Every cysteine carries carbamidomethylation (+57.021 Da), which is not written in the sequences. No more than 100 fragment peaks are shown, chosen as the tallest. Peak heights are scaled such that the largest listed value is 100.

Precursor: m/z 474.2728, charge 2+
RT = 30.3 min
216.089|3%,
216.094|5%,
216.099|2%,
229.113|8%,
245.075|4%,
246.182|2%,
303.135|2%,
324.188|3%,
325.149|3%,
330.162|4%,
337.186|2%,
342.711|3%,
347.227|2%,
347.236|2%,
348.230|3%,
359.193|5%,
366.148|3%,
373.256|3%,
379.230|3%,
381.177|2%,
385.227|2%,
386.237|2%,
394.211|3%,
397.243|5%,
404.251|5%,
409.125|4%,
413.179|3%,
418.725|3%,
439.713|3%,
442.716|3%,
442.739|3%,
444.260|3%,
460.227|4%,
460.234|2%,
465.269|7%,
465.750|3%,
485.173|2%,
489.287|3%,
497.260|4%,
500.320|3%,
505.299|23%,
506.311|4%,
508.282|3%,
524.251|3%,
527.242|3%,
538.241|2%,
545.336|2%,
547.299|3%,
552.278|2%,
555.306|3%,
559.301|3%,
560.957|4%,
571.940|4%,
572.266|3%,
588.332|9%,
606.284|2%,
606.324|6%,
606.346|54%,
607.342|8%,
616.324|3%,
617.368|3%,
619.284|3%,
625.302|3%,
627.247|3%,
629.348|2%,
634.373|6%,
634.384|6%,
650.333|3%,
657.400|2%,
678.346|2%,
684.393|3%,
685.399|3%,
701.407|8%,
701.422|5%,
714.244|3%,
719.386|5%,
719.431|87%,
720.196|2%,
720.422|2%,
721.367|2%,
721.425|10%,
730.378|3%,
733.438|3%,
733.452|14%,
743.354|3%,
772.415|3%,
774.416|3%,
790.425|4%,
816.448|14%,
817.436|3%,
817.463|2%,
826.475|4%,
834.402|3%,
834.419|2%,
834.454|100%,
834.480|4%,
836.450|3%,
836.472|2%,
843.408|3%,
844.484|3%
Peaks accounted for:
246.182	y2
347.227	y3
404.251	y4
505.299	y5
606.346	y6
719.431	y7
834.454	y8
386.237	y4-18
588.332	y6-18
701.422	y7-18
816.448	y8-18
817.436	y8-17
465.269	precursor-18^2
359.193	int. TGTV
Putative peptide: IDLTTGTVK
Estimated confidence: 99%
Modifications: none; Theoretical neutral mass: 946.5335 Da; Precursor mass error: -2.6 ppm; Explained intensity: 52%; Bonds covered: 7 of 8; From protein: Tungsten-containing aldehyde ferredoxin oxidoreductase (NEF87_000184, A0ABY6HK49); Residues: 12-20; Organism: Candidatus Lokiarchaeum; Observed mass: 946.531 Da

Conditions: Sample: Candidatus Lokiarchaeum ossiferum. Experimental condition: material: formaldehyde-crosslinked cell lysate; treatment: IgG beads (control); extract: immunoprecipitation, on-bead digest. Proteins were subjected to digestion with trypsin. Tandem mass spectra were obtained on timsTOF HT.